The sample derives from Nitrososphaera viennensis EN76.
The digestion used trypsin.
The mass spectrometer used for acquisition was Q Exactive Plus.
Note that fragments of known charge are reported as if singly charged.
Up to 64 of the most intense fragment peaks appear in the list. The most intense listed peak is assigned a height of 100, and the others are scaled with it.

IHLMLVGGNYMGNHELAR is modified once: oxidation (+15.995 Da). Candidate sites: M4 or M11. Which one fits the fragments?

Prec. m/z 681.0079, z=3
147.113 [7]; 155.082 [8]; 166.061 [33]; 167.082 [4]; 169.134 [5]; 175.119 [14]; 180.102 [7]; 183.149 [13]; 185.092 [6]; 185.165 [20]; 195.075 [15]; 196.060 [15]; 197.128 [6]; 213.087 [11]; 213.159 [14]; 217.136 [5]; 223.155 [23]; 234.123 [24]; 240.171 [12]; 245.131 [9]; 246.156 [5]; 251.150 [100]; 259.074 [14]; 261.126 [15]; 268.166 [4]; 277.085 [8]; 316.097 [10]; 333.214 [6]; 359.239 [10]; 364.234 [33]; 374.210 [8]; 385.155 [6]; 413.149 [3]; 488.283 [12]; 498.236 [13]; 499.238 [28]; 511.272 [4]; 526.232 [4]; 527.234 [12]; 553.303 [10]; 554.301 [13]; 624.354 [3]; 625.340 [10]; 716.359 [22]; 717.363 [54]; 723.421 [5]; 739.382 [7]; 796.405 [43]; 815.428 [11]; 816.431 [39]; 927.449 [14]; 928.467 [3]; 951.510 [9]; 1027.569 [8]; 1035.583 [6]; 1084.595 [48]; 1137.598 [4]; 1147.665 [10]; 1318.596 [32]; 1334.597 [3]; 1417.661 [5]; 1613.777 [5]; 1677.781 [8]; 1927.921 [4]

Ion evidence (y8 at 927.449, b9 at 951.510 and y12 at 1318.596) fits M4, not M11. The residue carrying it is M4: IHLM(ox)LVGGNYMGNHELAR.

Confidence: almost certain, 99%
Matched peaks:
- 175.119: y1
- 223.155: a2
- 246.156: y2
- 251.150: b2
- 359.239: y3
- 364.234: b3
- 374.210: LM(ox)L internal
- 488.283: y4
- 511.272: b4
- 624.354: b5
- 625.340: y5
- 723.421: b6
- 739.382: y6
- 796.405: y7
- 927.449: y8
- 951.510: b9
- 1318.596: y12
- 1417.661: y13
- 1613.777: y15-CH4SO
- 1677.781: y15
- 1927.921: y17